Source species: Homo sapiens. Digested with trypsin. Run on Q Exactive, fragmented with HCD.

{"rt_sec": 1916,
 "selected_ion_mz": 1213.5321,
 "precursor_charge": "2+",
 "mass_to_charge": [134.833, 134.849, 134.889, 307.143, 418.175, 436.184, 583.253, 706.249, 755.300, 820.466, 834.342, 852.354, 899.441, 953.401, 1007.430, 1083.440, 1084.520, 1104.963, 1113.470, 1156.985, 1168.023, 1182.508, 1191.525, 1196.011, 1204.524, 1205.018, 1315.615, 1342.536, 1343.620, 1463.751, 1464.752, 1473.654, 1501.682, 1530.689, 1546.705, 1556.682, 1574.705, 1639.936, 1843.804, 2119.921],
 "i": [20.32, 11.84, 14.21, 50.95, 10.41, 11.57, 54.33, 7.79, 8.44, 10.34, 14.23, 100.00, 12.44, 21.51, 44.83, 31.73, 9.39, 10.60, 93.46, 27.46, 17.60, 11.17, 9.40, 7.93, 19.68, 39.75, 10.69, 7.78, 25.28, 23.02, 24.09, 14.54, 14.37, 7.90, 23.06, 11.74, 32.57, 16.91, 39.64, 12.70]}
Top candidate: no confident match